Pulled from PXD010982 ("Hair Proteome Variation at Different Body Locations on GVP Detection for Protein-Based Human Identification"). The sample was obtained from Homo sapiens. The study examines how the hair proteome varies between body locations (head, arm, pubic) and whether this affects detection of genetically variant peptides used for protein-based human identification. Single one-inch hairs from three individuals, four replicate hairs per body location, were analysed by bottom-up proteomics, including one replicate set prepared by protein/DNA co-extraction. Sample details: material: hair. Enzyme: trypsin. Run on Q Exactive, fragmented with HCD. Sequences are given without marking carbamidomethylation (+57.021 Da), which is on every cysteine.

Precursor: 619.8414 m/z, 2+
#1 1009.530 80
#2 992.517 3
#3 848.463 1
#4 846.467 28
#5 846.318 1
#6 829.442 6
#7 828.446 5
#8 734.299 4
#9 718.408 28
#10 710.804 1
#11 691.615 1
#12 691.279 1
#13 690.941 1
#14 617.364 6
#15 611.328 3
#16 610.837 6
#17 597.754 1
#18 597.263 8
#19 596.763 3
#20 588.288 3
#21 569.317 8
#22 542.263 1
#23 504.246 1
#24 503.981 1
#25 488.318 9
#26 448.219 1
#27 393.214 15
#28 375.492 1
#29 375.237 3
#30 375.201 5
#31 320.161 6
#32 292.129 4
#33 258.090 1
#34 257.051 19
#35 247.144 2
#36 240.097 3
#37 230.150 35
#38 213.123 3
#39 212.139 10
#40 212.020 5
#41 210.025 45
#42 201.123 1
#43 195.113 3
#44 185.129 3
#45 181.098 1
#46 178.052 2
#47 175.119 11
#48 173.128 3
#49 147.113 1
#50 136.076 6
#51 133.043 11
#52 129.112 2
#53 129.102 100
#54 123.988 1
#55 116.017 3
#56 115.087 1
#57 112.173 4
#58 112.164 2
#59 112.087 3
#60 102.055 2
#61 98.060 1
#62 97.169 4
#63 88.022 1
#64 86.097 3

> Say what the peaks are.
175.12 (y1 +R), 375.24 (y3 +SL), 488.32 (y4 +L), 617.36 (y5 +E), 718.41 (y6 +T), 846.47 (y7 +Q), 1009.53 (y8 +Y), 569.32 (y9++ +K), 230.15 (b2 +TK), 393.21 (b3 +Y), 829.44 (y7-NH3), 212.14 (b2-H2O), 213.12 (b2-NH3), 375.20 (b3-H2O), 504.25 (b4-NH3), 610.84 (prec-H2O++), 611.33 (prec-NH3++), 173.13 (internal LS-CO), 201.12 (internal LS), 292.13 (internal YQ), 86.10 (immonium L/I), 102.06 (immonium E), 112.09 (immonium R-NH3), 129.11 (immonium R), 136.08 (immonium Y)

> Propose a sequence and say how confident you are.
TKYQTELSLR (firm, 99%)

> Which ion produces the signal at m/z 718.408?
The m/z 718.408 peak is y6, meaning the last 6 residues (TELSLR), charge 1+.

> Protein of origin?
Keratin, type I cuticular Ha1 (KRT31, Q15323), residues 143 to 152.